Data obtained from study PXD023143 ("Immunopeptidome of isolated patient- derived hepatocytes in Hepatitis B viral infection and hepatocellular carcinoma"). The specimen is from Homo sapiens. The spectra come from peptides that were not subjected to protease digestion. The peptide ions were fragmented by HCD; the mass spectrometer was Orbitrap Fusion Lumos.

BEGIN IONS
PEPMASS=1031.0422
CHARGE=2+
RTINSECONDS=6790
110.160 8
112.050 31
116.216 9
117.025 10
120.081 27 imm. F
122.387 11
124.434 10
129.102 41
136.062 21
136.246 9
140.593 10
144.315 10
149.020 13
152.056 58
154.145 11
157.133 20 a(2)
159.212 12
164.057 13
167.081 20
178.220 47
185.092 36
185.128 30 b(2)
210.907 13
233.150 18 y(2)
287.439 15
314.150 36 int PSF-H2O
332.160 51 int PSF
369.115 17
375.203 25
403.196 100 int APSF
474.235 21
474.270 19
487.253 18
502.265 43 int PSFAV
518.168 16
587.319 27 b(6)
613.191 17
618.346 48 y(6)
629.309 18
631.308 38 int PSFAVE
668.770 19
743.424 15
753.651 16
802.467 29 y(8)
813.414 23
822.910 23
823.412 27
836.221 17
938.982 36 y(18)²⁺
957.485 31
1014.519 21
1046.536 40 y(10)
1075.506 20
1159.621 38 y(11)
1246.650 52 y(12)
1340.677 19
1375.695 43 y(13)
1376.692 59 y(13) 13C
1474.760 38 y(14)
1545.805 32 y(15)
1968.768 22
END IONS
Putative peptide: IAPSFAVESIEDALKAADTI [99%]
Molecular formula: C92H149N21O32 | Calculated mass: 2060.0678 Da | Mass error: +1.0 ppm | Explained intensity: 50% | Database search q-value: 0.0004 | Protein: Carbamoyl-phosphate synthase [ammonia], mitochondrial (CPS1, P31327) | Residues: 561-580 | Measured neutral mass: 2060.070 Da | Residues the ladder does not order: I1-A2, P3-F5, E11-D12, A13-L14, K15-D18, T19-I20